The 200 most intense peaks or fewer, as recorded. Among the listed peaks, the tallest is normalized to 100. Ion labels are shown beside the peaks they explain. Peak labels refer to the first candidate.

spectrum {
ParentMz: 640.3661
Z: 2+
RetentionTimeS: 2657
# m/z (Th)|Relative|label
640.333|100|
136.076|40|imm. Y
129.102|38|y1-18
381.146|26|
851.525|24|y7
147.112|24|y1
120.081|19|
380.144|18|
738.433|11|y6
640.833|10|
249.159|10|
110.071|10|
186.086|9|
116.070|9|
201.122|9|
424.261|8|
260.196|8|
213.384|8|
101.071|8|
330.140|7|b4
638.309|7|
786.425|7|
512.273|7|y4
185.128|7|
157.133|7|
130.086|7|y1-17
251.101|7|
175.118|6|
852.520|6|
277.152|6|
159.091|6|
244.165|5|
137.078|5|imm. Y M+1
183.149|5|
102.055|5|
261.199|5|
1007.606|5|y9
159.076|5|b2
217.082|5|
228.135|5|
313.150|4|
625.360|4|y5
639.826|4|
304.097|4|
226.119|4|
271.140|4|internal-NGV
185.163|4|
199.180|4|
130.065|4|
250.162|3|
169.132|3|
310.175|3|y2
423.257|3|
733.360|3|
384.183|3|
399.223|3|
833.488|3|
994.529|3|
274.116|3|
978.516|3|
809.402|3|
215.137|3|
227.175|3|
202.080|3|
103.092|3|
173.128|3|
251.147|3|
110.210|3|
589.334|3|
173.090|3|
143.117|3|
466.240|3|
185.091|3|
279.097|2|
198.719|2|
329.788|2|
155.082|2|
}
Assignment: ASNGVIIITTYK
P(correct): 0.99
PTMs: none
Molecular formula: C58H98N14O18
Monoisotopic mass: 1278.7184 Da
Explained intensity: 29%
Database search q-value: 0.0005
Measured neutral mass: 1278.718 Da

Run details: Taxon: Maribacter sp. MAR_2009_72. The sample: strain: MAR_2009_72 (DSM 29384); material: cells; medium: HaHa_100V with 0.3 g/L casamino acids; treatment: galactose; dose: 2 g/L; time: harvest at OD600 0.25. Protease: trypsin. Acquisition details: instrument Q Exactive HF, fragmentation HCD.